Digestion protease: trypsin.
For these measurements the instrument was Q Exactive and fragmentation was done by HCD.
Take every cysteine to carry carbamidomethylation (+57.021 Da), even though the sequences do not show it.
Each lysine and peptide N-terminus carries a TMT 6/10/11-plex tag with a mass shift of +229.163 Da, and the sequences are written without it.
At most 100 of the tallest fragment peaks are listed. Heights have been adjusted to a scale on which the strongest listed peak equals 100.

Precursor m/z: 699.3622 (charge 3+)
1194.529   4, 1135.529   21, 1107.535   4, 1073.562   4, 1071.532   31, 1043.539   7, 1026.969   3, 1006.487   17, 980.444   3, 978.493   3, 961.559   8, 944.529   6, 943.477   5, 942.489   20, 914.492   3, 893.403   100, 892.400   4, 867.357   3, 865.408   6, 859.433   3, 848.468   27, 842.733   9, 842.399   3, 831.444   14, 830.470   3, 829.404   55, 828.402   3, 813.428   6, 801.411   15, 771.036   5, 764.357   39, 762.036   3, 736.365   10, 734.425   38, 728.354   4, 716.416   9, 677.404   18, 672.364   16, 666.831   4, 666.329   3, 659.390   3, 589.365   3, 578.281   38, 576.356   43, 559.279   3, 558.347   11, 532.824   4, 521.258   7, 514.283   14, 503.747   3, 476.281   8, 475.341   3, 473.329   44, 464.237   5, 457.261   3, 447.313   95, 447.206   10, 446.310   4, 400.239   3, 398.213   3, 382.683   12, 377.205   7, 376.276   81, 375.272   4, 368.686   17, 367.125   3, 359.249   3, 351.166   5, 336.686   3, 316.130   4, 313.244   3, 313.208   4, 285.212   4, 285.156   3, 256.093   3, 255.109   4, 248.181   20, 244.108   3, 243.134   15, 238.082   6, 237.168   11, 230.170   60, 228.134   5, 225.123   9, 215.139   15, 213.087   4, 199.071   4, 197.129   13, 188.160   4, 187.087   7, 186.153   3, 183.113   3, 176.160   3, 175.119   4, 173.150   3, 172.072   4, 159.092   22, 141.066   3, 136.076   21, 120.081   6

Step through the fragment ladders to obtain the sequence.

The precursor appears at m/z 699.3622 with charge 3+; its neutral mass is 2095.065 Da.

With water plus a proton (19.018) as the starting point, the y ladder from the C-terminus reads:
y1 376.276: +357.258 = K(+229.16)
y2 447.313: +71.037 = A
y3 576.356: +129.043 = E
y4 677.404: +101.048 = T
y5 734.425: +57.021 = G
y6 848.468: +114.043 = N
y7 961.559: +113.091 = L/I
MH+ exceeds the last y ion by 1134.51, corresponding to residues left unassigned

With a proton (1.007) as the starting point, the b ladder from the N-terminus reads:
b1 377.205: +376.198 = M(+15.99) with the terminal +229.16
b2 464.237: +87.032 = S
b3 521.258: +57.021 = G
b4 578.281: +57.023 = G
b5 764.357: +186.076 = W
b6 893.403: +129.046 = E
b7 1006.487: +113.084 = L/I
b8 1135.529: +129.042 = E

The peptide comes out as M(ox)SGGWELELNGTEAK, calculated mass 2095.066 Da. The masses do not tell L from I, so that choice is not read from the ladders.

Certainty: near certain, 99%
Marked peaks:
* 159.092 = immonium W
* 172.072 = internal-NG
* 215.139 = internal-EL-CO
* 225.123 = internal-EL-H2O
* 228.134 = internal-LN
* 230.170 = intact tag
* 243.134 = internal-EL
* 244.108 = internal-GW
* 285.156 = internal-LNG
* 316.130 = internal-WE
* 359.249 = y1-NH3
* 376.276 = y1
* 377.205 = b1
* 400.239 = b2-CH4SO
* 447.313 = y2
* 457.261 = b3-CH4SO
* 464.237 = b2
* 514.283 = b4-CH4SO
* 521.258 = b3
* 558.347 = y3-H2O
* 576.356 = y3
* 578.281 = b4
* 659.390 = y4-H2O
* 677.404 = y4
* 716.416 = y5-H2O
* 734.425 = y5
* 736.365 = a5
* 764.357 = b5
* 829.404 = b6-CH4SO
* 831.444 = y6-NH3
* 848.468 = y6
* 865.408 = a6
* 893.403 = b6
* 942.489 = b7-CH4SO
* 944.529 = y7-NH3
* 961.559 = y7
* 978.493 = a7
* 1006.487 = b7
* 1071.532 = b8-CH4SO
* 1073.562 = y8-NH3
* 1107.535 = a8
* 1135.529 = b8